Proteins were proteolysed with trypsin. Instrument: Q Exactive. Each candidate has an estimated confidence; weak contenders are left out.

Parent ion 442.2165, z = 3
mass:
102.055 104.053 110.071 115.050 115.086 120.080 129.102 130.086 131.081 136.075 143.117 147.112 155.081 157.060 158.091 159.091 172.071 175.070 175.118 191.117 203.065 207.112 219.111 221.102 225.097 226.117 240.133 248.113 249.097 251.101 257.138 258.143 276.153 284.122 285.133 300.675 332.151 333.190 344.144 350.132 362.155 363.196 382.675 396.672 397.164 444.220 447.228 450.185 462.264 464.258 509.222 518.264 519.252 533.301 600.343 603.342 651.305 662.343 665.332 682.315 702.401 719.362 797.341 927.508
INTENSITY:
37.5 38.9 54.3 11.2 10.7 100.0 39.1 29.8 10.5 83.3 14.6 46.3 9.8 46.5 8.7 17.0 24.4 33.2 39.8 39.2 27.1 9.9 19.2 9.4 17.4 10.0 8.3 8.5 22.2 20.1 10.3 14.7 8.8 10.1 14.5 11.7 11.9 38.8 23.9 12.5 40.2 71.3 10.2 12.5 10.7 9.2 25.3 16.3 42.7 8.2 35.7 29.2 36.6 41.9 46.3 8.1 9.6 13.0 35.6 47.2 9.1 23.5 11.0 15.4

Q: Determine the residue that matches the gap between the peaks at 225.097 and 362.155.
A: Difference 137.058, in line with histidine (H) (residue mass 137.059).

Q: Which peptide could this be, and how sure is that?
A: SHHFPGEAVSTR (99%)

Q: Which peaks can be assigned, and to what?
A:
* 120.080 = immonium F
* 363.196 = y3+
* 110.071 = immonium H
* 462.264 = y4+
* 533.301 = y5+
* 362.155 = b3+
* 175.118 = y1+
* 102.055 = immonium E
* 509.222 = b4+
* 344.144 = b3-H2O+
* 719.362 = y7+
* 225.097 = b2+
* 258.143 = internal AVS
* 662.343 = y6+
* 396.672 = b7++
* 332.151 = b6++
* 284.122 = internal PGE
* 158.091 = y1-NH3+
* 240.133 = internal AVS-H2O

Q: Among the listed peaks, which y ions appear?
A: y1, y3, y4, y5, y6 and y7.

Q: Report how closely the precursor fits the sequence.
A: Theoretical m/z = 442.2179, thus error = -3.3 ppm.

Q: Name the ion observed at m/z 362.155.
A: Identity of m/z 362.155: b3+ - the first 3 residues (SHH), charge 1+.